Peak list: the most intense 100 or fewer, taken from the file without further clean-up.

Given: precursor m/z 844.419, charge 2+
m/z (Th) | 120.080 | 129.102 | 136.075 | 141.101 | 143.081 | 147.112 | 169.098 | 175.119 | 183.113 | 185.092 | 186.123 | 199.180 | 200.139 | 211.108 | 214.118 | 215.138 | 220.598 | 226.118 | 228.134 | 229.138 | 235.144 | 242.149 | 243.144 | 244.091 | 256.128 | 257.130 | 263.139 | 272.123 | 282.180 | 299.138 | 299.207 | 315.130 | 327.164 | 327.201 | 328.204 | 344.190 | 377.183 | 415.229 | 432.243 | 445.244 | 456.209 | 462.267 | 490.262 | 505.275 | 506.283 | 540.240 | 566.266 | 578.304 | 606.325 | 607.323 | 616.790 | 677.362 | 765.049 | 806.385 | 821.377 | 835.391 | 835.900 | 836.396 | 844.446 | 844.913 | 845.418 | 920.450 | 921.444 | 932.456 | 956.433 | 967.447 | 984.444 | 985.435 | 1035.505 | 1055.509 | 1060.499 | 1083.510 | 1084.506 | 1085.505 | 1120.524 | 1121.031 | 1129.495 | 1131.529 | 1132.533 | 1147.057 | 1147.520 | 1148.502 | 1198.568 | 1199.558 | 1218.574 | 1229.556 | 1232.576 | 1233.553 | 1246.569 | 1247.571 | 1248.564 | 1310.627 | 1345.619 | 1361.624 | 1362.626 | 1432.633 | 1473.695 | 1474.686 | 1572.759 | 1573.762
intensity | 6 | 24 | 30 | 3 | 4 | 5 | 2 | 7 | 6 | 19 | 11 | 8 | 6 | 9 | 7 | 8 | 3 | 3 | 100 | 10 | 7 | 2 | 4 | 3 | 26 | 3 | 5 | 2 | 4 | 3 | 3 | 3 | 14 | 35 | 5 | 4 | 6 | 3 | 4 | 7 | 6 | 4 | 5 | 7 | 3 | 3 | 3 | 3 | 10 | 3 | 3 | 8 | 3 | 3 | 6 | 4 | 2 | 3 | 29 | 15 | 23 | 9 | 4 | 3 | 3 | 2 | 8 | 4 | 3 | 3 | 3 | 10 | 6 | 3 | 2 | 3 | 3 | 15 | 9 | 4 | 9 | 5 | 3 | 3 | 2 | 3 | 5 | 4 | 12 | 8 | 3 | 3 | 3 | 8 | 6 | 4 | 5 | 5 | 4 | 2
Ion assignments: y2 +VP (215.138) | y10 (1035.505) | y11 +Y (1198.568) | y12 +Y (1361.624) | b2 +IN (228.134) | b3 +V (327.201) | b4 +Y (490.262) | b8 (967.447) | b12 (1310.627) | b13 +Y (1473.695) | b14 +V (1572.759) | b2-NH3 (211.108) | a2 (200.139) | a3 (299.207) | a4 (462.267) | internal-GGK (243.144) | internal-NEA (315.130) | internal-TGGK (344.190) | internal-NVY (377.183) | internal-NVYY (540.240) | Y immonium (136.075) | b2 13C (229.138) | b3 13C (328.204) | y12 13C (1362.626) | b13 13C (1474.686) | b14 13C (1573.762)
Shortlist: {"INVYYNEATGGKYVP": "99%"}
Modified residues: none
Molecular formula: C78H114N18O24
Intensity explained: 37%
Bonds covered: 8 of 14
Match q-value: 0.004
Species: Homo sapiens
Neutral mass: 1686.823 Da

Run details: Sample: Homo sapiens. Digestion of the proteins employed trypsin. Acquired on Q Exactive HF-X with HCD.